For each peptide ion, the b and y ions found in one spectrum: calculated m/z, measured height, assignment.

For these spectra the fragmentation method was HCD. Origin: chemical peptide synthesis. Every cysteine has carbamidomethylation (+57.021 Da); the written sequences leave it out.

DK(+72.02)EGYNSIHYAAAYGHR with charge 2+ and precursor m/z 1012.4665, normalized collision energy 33
175.12	35	y1
316.15	40	b2
369.20	16	y3
445.19	16	b3
502.21	17	b4
523.25	9	y9(2+)
532.26	17	y4
603.30	18	y5
674.34	21	y6
745.37	53	y7
908.44	72	y8
1045.50	100	y9
1116.50	16	b9
1158.58	19	y10
1245.61	19	y11
1359.66	22	y12
1579.74	16	y14

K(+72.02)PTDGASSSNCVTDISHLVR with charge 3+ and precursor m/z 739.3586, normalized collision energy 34
175.12	16	y1
262.67	3	y4(2+)
274.19	7	y2
286.14	1	b5(2+)
298.18	12	b2
306.18	4	y5(2+)
321.66	1	b6(2+)
362.73	3	y6(2+)
365.17	2	b7(2+)
387.27	9	y3
399.22	8	b3
420.24	3	y7(2+)
470.76	10	y8(2+)
509.23	2	b10(2+)
514.25	7	b4
520.30	2	y9(2+)
524.33	14	y4
571.27	3	b5
611.36	38	y5
642.31	14	b6
724.45	33	y6
729.34	8	b7
816.37	6	b8
839.47	34	y7
851.91	1	y16(2+)
903.41	5	b9
940.52	100	y8
1017.45	12	b10
1039.59	23	y9

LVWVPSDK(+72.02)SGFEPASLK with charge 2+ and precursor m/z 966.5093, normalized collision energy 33
147.11	16	y1
213.16	24	b2
260.20	12	y2
347.23	7	y3
399.24	60	b3
498.31	12	b4
515.32	43	y5
644.36	12	y6
709.35	4	b12(2+)
717.86	22	y13(2+)
848.45	14	y8
935.48	19	y9
1135.60	13	y10
1250.63	8	y11
1337.66	7	y12
1434.71	100	y13
1533.78	6	y14

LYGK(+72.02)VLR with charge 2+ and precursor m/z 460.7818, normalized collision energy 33
175.12	11	y1
277.15	4	b2
288.20	4	y2
294.20	1	y4(2+)
334.18	1	b3
387.27	9	y3
404.24	2	y6(2+)
534.29	1	b4
587.39	5	y4
644.41	100	y5
807.47	44	y6

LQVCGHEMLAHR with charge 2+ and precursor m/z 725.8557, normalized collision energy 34
175.12	100	y1
242.15	16	b2
312.18	29	y2
341.22	3	b3
383.21	3	y3
534.75	3	b9(2+)
605.28	14	y10(2+)
627.34	3	y5
669.31	3	y11(2+)
695.33	30	b6
756.38	4	y6
893.44	3	y7
950.46	4	y8
1110.49	5	y9
1209.56	87	y10

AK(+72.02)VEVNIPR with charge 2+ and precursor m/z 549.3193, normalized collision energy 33
175.12	19	y1
272.16	40	b2
272.17	8	y2
371.23	8	b3
385.26	2	y3
499.30	10	y4
500.27	1	b4
513.80	2	y8(2+)
598.37	20	y5
727.41	54	y6
826.47	100	b7
826.48	100	y7
1026.59	1	y8

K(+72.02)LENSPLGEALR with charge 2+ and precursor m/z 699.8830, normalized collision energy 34
175.12	18	y1
288.20	6	y2
314.21	33	b2
359.24	14	y3
378.22	2	y7(2+)
443.25	28	b3
488.28	3	y4
545.30	16	y5
557.29	3	b4
644.32	5	b5
658.39	4	y6
755.44	73	y7
842.47	35	y8
956.52	53	y9
1085.56	100	y10
1198.64	25	y11

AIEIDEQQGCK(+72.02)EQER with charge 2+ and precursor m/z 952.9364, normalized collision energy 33
175.12	100	y1
185.13	79	b2
304.16	16	y2
314.17	76	b3
427.26	7	b4
432.22	29	y3
489.72	4	y7(2+)
542.28	6	b5
561.26	25	y4
761.38	16	y5
978.43	19	y7

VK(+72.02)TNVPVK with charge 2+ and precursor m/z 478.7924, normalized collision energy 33
147.11	29	y1
246.18	6	y2
300.19	23	b2
343.23	100	y3
401.24	5	b3
429.26	9	y7(2+)
442.30	10	y4
515.28	20	b4
556.35	9	y5
614.35	13	b5
657.39	84	y6
711.40	2	b6
857.51	37	y7

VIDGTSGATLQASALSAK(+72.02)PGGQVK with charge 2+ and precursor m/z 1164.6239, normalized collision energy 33
147.11	3	y1
213.16	3	b2
374.24	2	y3
431.26	3	y4
488.28	4	y5
585.34	100	y6
701.35	2	b8
785.45	13	y7
802.39	3	b9
856.49	6	y8
943.52	16	y9
1056.60	9	y10
1127.64	6	y11
1214.67	11	y12
1285.71	10	y13
1413.77	7	y14
1526.85	5	y15
1627.90	3	y16

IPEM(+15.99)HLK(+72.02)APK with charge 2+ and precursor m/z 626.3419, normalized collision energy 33
147.11	52	y1
211.14	8	b2
244.17	43	y2
315.20	15	y3
340.19	4	b3
456.75	6	y7(2+)
515.32	13	y4
521.27	11	y8(2+)
569.80	100	y9(2+)
624.28	6	b5
628.40	10	y5
765.46	15	y6
912.50	8	y7
937.48	4	b7
1008.52	9	b8
1041.54	13	y8
1138.59	10	y9

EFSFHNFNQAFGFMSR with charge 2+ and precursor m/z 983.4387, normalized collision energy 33
175.12	21	y1
262.15	7	y2
277.12	11	b2
364.15	8	b3
393.19	9	y3
597.28	22	y5
648.28	13	b5
728.33	27	y12(2+)
744.35	21	y6
762.32	12	b6
815.39	25	y7
896.38	4	b15(2+)
909.39	5	b7
943.45	17	y8
1023.43	5	b8
1057.49	36	y9
1204.56	52	y10
1318.60	100	y11
1455.66	31	y12
1689.76	6	y14

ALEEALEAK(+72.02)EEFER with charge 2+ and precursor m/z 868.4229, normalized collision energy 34
175.12	100	y1
185.13	95	b2
304.16	16	y2
314.17	29	b3
443.21	16	b4
451.23	22	y3
514.25	11	b5
580.27	18	y4
709.32	18	y5
909.43	33	y6
980.47	44	y7
1027.53	30	b9
1109.51	43	y8
1293.63	16	y10

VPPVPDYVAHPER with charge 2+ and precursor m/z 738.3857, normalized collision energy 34
175.12	26	y1
197.13	33	b2
294.18	34	b3
393.25	9	b4
401.21	10	y3
436.22	3	y7(2+)
538.27	7	y4
538.28	7	b10(2+)
542.26	19	y9(2+)
591.80	3	y10(2+)
609.31	10	y5
640.33	6	y11(2+)
688.85	80	y12(2+)
708.38	4	y6
768.39	3	b7
871.44	28	y7
986.47	6	y8
1083.52	100	y9
1182.59	10	y10
1279.64	77	y11